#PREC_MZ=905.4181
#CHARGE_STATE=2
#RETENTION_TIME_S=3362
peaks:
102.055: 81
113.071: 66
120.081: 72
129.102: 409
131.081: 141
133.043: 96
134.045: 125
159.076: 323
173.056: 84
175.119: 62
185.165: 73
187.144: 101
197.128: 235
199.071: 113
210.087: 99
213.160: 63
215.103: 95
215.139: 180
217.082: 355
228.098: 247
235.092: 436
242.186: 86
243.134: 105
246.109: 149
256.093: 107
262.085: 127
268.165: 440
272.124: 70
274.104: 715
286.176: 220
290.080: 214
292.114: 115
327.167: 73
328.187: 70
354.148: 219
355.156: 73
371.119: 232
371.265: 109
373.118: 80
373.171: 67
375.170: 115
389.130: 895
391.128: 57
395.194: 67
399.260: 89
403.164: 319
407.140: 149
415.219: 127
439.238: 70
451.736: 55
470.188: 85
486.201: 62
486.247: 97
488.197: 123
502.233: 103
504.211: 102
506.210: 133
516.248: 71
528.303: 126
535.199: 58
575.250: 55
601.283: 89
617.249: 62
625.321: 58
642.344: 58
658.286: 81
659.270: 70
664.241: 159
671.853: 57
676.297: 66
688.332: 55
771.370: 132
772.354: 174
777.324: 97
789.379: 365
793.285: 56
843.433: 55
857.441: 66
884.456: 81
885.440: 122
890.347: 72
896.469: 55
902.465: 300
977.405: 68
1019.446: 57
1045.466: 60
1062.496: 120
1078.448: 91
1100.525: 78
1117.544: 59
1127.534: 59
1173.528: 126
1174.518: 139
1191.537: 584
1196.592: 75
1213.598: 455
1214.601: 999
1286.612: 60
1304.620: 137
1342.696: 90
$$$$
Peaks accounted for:
134.045 → y1
235.092 → y2
292.114 → y3
407.140 → y4
506.210 → y5
215.139 → b2
286.176 → b3
399.260 → b4
528.303 → b5
642.344 → b6
789.379 → b7
902.465 → b8
1062.496 → b9
1191.537 → b10
1304.620 → b11
217.082 → y2-H2O
274.104 → y3-H2O
389.130 → y4-H2O
488.197 → y5-H2O
601.283 → y6-H2O
197.128 → b2-H2O
268.165 → b3-H2O
625.321 → b6-NH3
771.370 → b7-H2O
772.354 → b7-NH3
884.456 → b8-H2O
885.440 → b8-NH3
1045.466 → b9-NH3
1127.534 → b10-CH4SO
1173.528 → b10-H2O
1174.518 → b10-NH3
1286.612 → b11-H2O
187.144 → a2
371.265 → a4
131.081 → int(GT-CO)
159.076 → int(GT)
173.056 → int(DG)
185.165 → int(LV-CO)
213.160 → int(LV)
215.103 → int(VD)
243.134 → int(LE)
262.085 → int(NM[Oxidation])
272.124 → int(VDG)
290.080 → int(C[Carbamidomethyl]E)
328.187 → int(LVD)
373.118 → int(ENM[Oxidation]-H2O)
373.171 → int(VDGT)
375.170 → int(NM[Oxidation]L)
391.128 → int(ENM[Oxidation])
403.164 → int(LC[Carbamidomethyl]E)
415.219 → int(TALE)
502.233 → int(C[Carbamidomethyl]ELV)
504.211 → int(LENM[Oxidation])
516.248 → int(LC[Carbamidomethyl]EL)
535.199 → int(NM[Oxidation]LC[Carbamidomethyl])
102.055 → imm E
133.043 → imm C(cam)
Likeliest peptide: ITALENM[Oxidation]LC[Carbamidomethyl]ELVDGTD
How sure: 0.99
Molecular formula: C74H124N18O30S2; Calculated monoisotopic mass: 1808.8172 Da; Mass error: +2.4 ppm; Cleavages seen: 14 of 15; Order taken from the database: I1-T2

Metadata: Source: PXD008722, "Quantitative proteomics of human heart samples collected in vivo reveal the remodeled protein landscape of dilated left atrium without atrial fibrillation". organism=Homo sapiens. Conditions of this sample: material: right atrium biopsy; clinical group: mitral valve regurgitation; fraction: 7. Digestion enzyme: trypsin. Which instrument and fragmentation? Q Exactive and HCD.